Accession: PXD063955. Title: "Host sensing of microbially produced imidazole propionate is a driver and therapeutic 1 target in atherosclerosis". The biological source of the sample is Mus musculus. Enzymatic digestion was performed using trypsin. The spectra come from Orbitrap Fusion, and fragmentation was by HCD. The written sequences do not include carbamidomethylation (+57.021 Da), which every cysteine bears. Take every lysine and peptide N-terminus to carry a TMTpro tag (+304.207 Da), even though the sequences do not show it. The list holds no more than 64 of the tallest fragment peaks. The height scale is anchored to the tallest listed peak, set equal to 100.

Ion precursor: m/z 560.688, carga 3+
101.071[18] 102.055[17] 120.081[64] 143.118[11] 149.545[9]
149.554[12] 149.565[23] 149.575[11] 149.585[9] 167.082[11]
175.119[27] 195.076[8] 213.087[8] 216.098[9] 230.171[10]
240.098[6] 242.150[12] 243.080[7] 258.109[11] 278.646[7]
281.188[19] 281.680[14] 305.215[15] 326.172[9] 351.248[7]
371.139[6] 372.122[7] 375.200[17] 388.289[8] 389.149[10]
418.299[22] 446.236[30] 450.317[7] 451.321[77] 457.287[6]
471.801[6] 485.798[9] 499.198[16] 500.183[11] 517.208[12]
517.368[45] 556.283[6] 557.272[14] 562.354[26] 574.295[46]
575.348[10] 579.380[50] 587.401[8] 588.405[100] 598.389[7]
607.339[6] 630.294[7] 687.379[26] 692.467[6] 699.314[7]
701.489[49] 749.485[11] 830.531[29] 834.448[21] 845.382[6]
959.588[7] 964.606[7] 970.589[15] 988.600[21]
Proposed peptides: {"LVALETGIQK": "99%"}
Mods: only the fixed ones
Calculated mass: 1679.0479 Da
Protein match: Pleckstrin homology-like domain family B member 1 (Phldb1, Q6PDH0)
Order not shown by the fragments: none
What each peak is: 101.07 immonium Q, 102.06 immonium E, 242.15 int. IQ, 281.68 y2-NH3++, 305.22 intact tag, 418.30 b1, 451.32 y1, 517.37 b2, 562.35 y2-NH3, 579.38 y2, 588.41 b3, 692.47 y3, 701.49 b4, 749.49 y4, 830.53 b5, 970.59 b7-H2O, 988.60 b7